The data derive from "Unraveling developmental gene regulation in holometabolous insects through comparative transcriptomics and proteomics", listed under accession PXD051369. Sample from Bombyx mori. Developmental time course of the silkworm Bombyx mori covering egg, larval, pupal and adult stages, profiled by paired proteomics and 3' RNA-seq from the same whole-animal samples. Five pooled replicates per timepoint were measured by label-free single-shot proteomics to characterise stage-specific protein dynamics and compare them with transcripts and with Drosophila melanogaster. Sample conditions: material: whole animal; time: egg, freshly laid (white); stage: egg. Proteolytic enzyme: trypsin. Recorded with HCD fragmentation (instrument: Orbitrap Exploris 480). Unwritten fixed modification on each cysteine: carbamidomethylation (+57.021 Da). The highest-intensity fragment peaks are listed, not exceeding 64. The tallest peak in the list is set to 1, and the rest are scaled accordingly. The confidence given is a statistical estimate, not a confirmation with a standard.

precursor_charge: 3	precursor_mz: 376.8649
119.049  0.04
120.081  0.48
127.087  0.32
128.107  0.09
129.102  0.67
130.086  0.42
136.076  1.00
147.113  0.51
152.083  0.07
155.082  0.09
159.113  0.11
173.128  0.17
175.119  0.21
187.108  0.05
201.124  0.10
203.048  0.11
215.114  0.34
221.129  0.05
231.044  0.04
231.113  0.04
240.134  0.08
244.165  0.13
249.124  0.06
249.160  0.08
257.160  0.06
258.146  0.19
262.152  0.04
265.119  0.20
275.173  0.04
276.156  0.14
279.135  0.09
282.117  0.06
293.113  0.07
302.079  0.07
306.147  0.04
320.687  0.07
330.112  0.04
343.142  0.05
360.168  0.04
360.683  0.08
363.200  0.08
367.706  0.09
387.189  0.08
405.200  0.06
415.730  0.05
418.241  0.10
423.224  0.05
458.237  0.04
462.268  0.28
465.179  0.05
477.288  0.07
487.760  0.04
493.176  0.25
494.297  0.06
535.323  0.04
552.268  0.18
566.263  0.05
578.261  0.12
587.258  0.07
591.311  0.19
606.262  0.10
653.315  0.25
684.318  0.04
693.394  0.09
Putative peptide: GPSGHSAFLQK
Certainty: almost certain
Modifications: none
Monoisotopic mass: 1127.5724 Da
Source protein: cAMP-regulated phosphoprotein 19 (A0A8R2ATA7)
Position in protein: 37-47
Measured neutral mass: 1127.573 Da
Order not shown by the fragments: G1-P2, S3-G4, S6-A7, F8-L9
Marked peaks:
119.049  0.04 (?)
120.081  0.48 (immonium F)
127.087  0.32 (a2)
128.107  0.09 (?)
129.102  0.67 (y1-H2O)
130.086  0.42 (y1-NH3)
136.076  1.00 (?)
147.113  0.51 (y1)
152.083  0.07 (?)
155.082  0.09 (b2)
159.113  0.11 (?)
173.128  0.17 (?)
175.119  0.21 (?)
187.108  0.05 (?)
201.124  0.10 (?)
203.048  0.11 (?)
215.114  0.34 (?)
221.129  0.05 (?)
231.044  0.04 (?)
231.113  0.04 (?)
240.134  0.08 (?)
244.165  0.13 (?)
249.124  0.06 (?)
249.160  0.08 (?)
257.160  0.06 (y2-H2O)
258.146  0.19 (y2-NH3)
262.152  0.04 (?)
265.119  0.20 (?)
275.173  0.04 (y2)
276.156  0.14 (?)
279.135  0.09 (?)
282.117  0.06 (?)
293.113  0.07 (?)
302.079  0.07 (?)
306.147  0.04 (int(SAF))
320.687  0.07 (?)
330.112  0.04 (?)
343.142  0.05 (?)
360.168  0.04 (?)
360.683  0.08 (?)
363.200  0.08 (?)
367.706  0.09 (?)
387.189  0.08 (?)
405.200  0.06 (?)
415.730  0.05 (y7 2+)
418.241  0.10 (?)
423.224  0.05 (?)
458.237  0.04 (?)
462.268  0.28 (?)
465.179  0.05 (?)
477.288  0.07 (?)
487.760  0.04 (y9 2+)
493.176  0.25 (?)
494.297  0.06 (?)
535.323  0.04 (y4)
552.268  0.18 (?)
566.263  0.05 (?)
578.261  0.12 (?)
587.258  0.07 (?)
591.311  0.19 (?)
606.262  0.10 (?)
653.315  0.25 (?)
684.318  0.04 (?)
693.394  0.09 (y6)